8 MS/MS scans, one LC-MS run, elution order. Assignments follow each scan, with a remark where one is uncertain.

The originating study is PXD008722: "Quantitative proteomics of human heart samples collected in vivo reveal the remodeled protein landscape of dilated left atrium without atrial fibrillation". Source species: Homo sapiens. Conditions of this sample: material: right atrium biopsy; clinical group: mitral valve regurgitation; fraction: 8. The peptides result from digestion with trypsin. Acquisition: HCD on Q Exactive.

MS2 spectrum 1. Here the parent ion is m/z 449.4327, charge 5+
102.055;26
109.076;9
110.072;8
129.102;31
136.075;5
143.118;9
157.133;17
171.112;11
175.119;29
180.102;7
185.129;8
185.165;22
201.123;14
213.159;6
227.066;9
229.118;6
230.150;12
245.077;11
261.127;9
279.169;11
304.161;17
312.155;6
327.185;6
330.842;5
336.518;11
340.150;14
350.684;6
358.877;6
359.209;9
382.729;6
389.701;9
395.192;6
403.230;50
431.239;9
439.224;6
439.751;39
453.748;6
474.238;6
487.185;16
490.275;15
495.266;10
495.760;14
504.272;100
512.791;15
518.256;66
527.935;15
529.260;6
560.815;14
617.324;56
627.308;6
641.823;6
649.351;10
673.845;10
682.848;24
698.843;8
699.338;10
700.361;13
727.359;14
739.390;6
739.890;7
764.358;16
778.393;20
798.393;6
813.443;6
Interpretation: TKHRLQNEIEDLM[Oxidation]VDVER picked at isotope +2
Conf.: 99%
Annotated peaks:
| m/z | ion |
|---|---|
| 102.055 | E immonium |
| 110.072 | H immonium |
| 175.119 | y1 |
| 201.123 | DL-CO internal |
| 227.066 | ED-H2O internal |
| 229.118 | DL internal |
| 230.150 | b2 |
| 245.077 | ED internal |
| 261.127 | LM[Oxidation] internal |
| 304.161 | y2 |
| 336.518 | b8+++ |
| 382.729 | b6++ |
| 403.230 | y3 |
| 431.239 | b7-NH3++ |
| 439.224 | y7++ |
| 439.751 | b7++ |
| 495.266 | b8-H2O++ |
| 495.760 | b8-NH3++ |
| 504.272 | b8++ |
| 518.256 | y4 |
| 560.815 | b9++ |
| 617.324 | y5 |
| 673.845 | b11-H2O++ |
| 682.848 | b11++ |
| 700.361 | y6-CH4SO |
| 739.390 | b12++ |
| 739.890 | b12++ iso1 |
| 764.358 | y6 |
| 813.443 | y7-CH4SO |

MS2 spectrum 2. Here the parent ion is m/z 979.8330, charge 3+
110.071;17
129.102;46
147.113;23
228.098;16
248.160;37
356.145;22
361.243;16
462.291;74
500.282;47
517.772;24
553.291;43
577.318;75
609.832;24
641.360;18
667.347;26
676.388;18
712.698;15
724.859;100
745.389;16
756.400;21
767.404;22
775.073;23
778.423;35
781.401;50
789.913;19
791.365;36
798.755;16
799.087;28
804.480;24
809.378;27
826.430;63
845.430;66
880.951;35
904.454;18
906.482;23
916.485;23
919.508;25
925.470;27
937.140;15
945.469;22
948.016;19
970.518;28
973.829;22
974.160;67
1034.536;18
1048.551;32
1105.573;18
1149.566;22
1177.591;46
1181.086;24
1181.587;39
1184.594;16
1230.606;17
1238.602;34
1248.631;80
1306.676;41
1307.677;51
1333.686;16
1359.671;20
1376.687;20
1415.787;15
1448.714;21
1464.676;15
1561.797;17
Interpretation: KALQEAHQQALDDLQAEEDKVN[Deamidated]TLTK
Conf.: 99%
Annotated peaks:
| m/z | ion |
|---|---|
| 110.071 | H immonium |
| 129.102 | y1-H2O |
| 147.113 | y1 |
| 248.160 | y2 |
| 361.243 | y3 |
| 462.291 | y4 |
| 517.772 | b9++ |
| 553.291 | b10++ |
| 577.318 | y5 |
| 609.832 | b11++ |
| 641.360 | b6 |
| 667.347 | b12++ |
| 676.388 | y6 |
| 724.859 | b13++ |
| 745.389 | y13++ |
| 778.423 | b7 |
| 781.401 | b14++ |
| 804.480 | y7 |
| 845.430 | b15++ |
| 880.951 | b16++ |
| 906.482 | b8 |
| 919.508 | y8 |
| 945.469 | b17++ |
| 973.829 | prec-H2O+++ |
| 974.160 | prec-NH3+++ |
| 1034.536 | b9 |
| 1048.551 | y9 |
| 1105.573 | b10 |
| 1177.591 | y10 |
| 1181.086 | b21++ |
| 1181.587 | b21++ iso1 |
| 1184.594 | y21++ |
| 1238.602 | b22++ |
| 1248.631 | y11 |
| 1333.686 | b12 |
| 1359.671 | y12-NH3 |
| 1376.687 | y12 |
| 1448.714 | b13 |
| 1561.797 | b14 |

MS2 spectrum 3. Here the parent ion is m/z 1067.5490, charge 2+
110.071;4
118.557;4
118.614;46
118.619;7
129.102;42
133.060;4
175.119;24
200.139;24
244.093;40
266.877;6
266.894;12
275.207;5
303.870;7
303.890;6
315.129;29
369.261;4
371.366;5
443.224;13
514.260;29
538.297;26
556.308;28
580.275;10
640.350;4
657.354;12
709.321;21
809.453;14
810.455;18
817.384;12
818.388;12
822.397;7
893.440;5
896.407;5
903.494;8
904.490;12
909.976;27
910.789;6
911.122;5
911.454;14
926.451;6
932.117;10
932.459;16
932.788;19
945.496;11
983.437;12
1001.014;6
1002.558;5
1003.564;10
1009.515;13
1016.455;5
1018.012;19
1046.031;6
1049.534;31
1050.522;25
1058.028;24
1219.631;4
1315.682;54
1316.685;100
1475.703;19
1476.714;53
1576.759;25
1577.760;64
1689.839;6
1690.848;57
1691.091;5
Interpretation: DQAKLTC[Carbamidomethyl]PSEVSGTILQER picked at isotope +2
Conf.: 90%
Annotated peaks:
| m/z | ion |
|---|---|
| 175.119 | y1 |
| 244.093 | b2 |
| 315.129 | b3 |
| 443.224 | b4 |
| 538.297 | b5-H2O |
| 556.308 | b5 |
| 657.354 | b6 |
| 817.384 | b7 |
| 818.388 | b7 iso1 |
| 903.494 | y8 |
| 904.490 | y8 iso1 |
| 1002.558 | y9 |
| 1003.564 | y9 iso1 |
| 1058.028 | prec-NH3++ |
| 1315.682 | y12 |
| 1316.685 | y12 iso1 |
| 1475.703 | y13 |
| 1476.714 | y13 iso1 |
| 1576.759 | y14 |
| 1577.760 | y14 iso1 |
| 1689.839 | y15 |
| 1690.848 | y15 iso1 |

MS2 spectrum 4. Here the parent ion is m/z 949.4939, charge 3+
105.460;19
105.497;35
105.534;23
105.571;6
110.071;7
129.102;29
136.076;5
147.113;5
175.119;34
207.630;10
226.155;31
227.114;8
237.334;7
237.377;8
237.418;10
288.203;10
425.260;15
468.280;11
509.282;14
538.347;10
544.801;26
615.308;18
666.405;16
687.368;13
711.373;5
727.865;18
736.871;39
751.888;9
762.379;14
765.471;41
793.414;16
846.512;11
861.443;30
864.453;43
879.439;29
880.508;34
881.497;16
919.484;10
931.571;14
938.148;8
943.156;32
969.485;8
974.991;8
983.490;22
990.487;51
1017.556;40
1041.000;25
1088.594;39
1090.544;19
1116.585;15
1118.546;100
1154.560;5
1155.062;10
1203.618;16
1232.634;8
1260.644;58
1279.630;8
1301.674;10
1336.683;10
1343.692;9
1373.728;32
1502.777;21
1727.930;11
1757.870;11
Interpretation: SRELEFVEQPKELGDAHDVQIHLR picked at isotope +1
Conf.: 99%
Annotated peaks:
| m/z | ion |
|---|---|
| 110.071 | H immonium |
| 175.119 | y1 |
| 226.155 | PK internal |
| 227.114 | b2-NH3 |
| 288.203 | y2 |
| 425.260 | y3 |
| 468.280 | PKEL internal |
| 509.282 | y8++ |
| 538.347 | y4 |
| 544.801 | y9++ |
| 615.308 | b5 |
| 666.405 | y5 |
| 687.368 | y12++ |
| 727.865 | b12-H2O++ |
| 736.871 | b12++ |
| 751.888 | y13++ |
| 762.379 | b6 |
| 765.471 | y6 |
| 793.414 | b13++ |
| 861.443 | b7 |
| 879.439 | b15++ |
| 919.484 | y16-H2O++ |
| 943.156 | prec-H2O+++ |
| 983.490 | b17++ |
| 990.487 | b8 |
| 1017.556 | y8 |
| 1041.000 | b18++ |
| 1088.594 | y9 |
| 1118.546 | b9 |
| 1154.560 | b20++ |
| 1155.062 | b20++ iso1 |
| 1203.618 | y10 |
| 1260.644 | y11 |
| 1279.630 | b22++ |
| 1301.674 | y22++ |
| 1343.692 | b11 |
| 1373.728 | y12 |
| 1502.777 | y13 |
| 1727.930 | y15 |
| 1757.870 | b15 |

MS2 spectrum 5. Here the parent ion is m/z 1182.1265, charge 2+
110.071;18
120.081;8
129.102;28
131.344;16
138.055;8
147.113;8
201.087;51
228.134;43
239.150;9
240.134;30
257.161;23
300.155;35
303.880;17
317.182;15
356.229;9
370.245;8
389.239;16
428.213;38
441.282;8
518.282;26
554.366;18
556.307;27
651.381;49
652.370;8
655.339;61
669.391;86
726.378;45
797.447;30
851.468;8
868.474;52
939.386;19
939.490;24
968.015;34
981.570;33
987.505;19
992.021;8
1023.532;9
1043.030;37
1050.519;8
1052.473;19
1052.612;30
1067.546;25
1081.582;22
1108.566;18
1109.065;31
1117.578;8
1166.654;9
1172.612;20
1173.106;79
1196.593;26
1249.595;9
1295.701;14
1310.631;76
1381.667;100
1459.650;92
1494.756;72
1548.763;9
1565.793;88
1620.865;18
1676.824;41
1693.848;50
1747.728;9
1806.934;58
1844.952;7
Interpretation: AEVQKLQALANEQAAAAHELEK picked at isotope +1
Conf.: 99%
Annotated peaks:
| m/z | ion |
|---|---|
| 110.071 | H immonium |
| 129.102 | y1-H2O |
| 147.113 | y1 |
| 201.087 | b2 |
| 228.134 | VQ internal |
| 257.161 | QK internal |
| 300.155 | b3 |
| 356.229 | VQK internal |
| 370.245 | QKL internal |
| 389.239 | y3 |
| 428.213 | b4 |
| 441.282 | KLQA internal |
| 518.282 | y4 |
| 556.307 | b5 |
| 651.381 | b6-H2O |
| 652.370 | b6-NH3 |
| 655.339 | y5 |
| 669.391 | b6 |
| 726.378 | y6 |
| 797.447 | b7 |
| 851.468 | b8-NH3 |
| 939.490 | y9 |
| 968.015 | y18++ |
| 981.570 | b9 |
| 987.505 | b19++ |
| 1023.532 | y19-NH3++ |
| 1050.519 | y10-NH3 |
| 1052.612 | b10 |
| 1067.546 | y10 |
| 1081.582 | y20++ |
| 1108.566 | b21++ |
| 1109.065 | b21++ iso1 |
| 1166.654 | b11 |
| 1172.612 | prec-H2O++ |
| 1173.106 | prec-NH3++ |
| 1196.593 | y11 |
| 1295.701 | b12 |
| 1310.631 | y12 |
| 1381.667 | y13 |
| 1494.756 | y14 |
| 1548.763 | y15-NH3 |
| 1565.793 | y15 |
| 1676.824 | y16-NH3 |
| 1693.848 | y16 |
| 1806.934 | y17 |
| 1844.952 | b18 |

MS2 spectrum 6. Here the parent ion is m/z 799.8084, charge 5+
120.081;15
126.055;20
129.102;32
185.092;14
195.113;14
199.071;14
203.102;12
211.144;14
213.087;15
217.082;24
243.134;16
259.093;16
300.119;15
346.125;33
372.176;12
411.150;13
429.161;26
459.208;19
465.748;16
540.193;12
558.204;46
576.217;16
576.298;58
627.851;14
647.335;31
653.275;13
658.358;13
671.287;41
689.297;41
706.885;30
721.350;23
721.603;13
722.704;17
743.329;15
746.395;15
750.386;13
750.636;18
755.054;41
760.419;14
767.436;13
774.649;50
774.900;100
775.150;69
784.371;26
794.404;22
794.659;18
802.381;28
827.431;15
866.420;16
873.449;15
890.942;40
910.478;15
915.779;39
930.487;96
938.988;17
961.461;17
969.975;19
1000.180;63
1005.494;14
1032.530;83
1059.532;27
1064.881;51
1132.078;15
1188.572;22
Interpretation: ETSEELLPPPVQTQIKGHASAPYFGKEEPSVAPSSTGK picked at isotope +1
Conf.: 90%
Annotated peaks:
| m/z | ion |
|---|---|
| 120.081 | F immonium |
| 129.102 | y1-H2O |
| 185.092 | PS internal |
| 195.113 | PP internal |
| 199.071 | SE-H2O internal |
| 203.102 | a2 |
| 211.144 | LP internal |
| 213.087 | b2-H2O |
| 217.082 | SE internal |
| 243.134 | EL internal |
| 259.093 | EE internal |
| 300.119 | b3-H2O |
| 346.125 | SEE internal |
| 372.176 | EEL internal |
| 429.161 | b4-H2O |
| 459.208 | SEEL internal |
| 465.748 | y10++ |
| 558.204 | b5-H2O |
| 576.217 | b5 |
| 576.298 | y6 |
| 647.335 | y7 |
| 671.287 | b6-H2O |
| 689.297 | b6 |
| 784.371 | b7-H2O |
| 802.381 | b7 |
| 890.942 | y17++ |
| 930.487 | y10 |
| 961.461 | y19-NH3++ |
| 969.975 | y19++ |
| 1000.180 | y29+++ |
| 1005.494 | y20++ |
| 1032.530 | y30+++ |
| 1059.532 | y11 |
| 1064.881 | y31+++ |
| 1188.572 | y12 |

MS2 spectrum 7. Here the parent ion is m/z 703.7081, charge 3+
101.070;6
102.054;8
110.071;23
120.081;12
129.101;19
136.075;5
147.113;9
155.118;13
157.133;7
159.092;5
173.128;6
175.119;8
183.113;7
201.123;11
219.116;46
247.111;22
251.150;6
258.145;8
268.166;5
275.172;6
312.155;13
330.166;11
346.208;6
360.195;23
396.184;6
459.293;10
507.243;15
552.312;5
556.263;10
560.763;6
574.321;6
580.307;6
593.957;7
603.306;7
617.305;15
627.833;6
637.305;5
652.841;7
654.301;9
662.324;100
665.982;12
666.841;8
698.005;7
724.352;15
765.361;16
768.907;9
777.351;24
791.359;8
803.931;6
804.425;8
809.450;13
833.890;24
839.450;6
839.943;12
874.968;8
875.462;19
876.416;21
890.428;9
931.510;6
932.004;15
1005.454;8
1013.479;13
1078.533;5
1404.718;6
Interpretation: M[Oxidation]VLAAAGGVEHQQ[Deamidated]LLDLAQK
Conf.: 50%
Other contenders: M[Oxidation]VLAAAGGVEHQ[Deamidated]QLLDLAQK - 45%
Positional isomers that this scan does not fully resolve.
Annotated peaks for the first candidate:
| m/z | ion |
|---|---|
| 101.070 | Q immonium |
| 102.054 | E immonium |
| 110.071 | H immonium |
| 129.101 | y1-H2O |
| 147.113 | y1 |
| 183.113 | b2-CH4SO |
| 219.116 | a2 |
| 247.111 | b2 |
| 258.145 | y2-NH3 |
| 275.172 | y2 |
| 346.208 | y3 |
| 360.195 | b3 |
| 459.293 | y4 |
| 574.321 | y5 |
| 768.907 | y14++ |
| 804.425 | y15++ |
| 839.943 | y16++ |
| 875.462 | y17++ |
| 932.004 | y18++ |

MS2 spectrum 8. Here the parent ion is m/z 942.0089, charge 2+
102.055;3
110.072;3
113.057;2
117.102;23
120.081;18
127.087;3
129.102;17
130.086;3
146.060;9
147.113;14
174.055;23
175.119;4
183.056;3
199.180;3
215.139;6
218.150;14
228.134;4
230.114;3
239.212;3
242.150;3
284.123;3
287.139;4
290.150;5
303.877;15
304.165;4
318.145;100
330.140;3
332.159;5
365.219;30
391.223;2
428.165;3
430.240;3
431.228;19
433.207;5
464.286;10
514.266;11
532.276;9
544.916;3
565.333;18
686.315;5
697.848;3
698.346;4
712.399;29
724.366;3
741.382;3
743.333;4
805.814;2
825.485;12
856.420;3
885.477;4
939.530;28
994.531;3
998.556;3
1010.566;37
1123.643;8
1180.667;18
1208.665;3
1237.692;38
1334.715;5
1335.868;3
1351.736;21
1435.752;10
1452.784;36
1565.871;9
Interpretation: VW[Dioxidation]ITNGGLANIFTVFAK
Conf.: 90%
Annotated peaks:
| m/z | ion |
|---|---|
| 120.081 | F immonium |
| 129.102 | y1-H2O |
| 130.086 | y1-NH3 |
| 147.113 | y1 |
| 215.139 | IT internal |
| 218.150 | y2 |
| 228.134 | NI internal |
| 242.150 | GLA internal |
| 290.150 | a2 |
| 304.165 | W[Dioxidation]I-CO internal |
| 318.145 | b2 |
| 330.140 | TNGG internal |
| 332.159 | W[Dioxidation]I internal |
| 365.219 | y3 |
| 431.228 | b3 |
| 433.207 | W[Dioxidation]IT internal |
| 464.286 | y4 |
| 514.266 | b4-H2O |
| 532.276 | b4 |
| 565.333 | y5 |
| 686.315 | b6-NH3 |
| 712.399 | y6 |
| 743.333 | b7-NH3 |
| 825.485 | y7 |
| 856.420 | b8-NH3 |
| 939.530 | y8 |
| 1010.566 | y9 |
| 1123.643 | y10 |
| 1180.667 | y11 |
| 1237.692 | y12 |
| 1334.715 | y13-NH3 |
| 1351.736 | y13 |
| 1435.752 | y14-NH3 |
| 1452.784 | y14 |
| 1565.871 | y15 |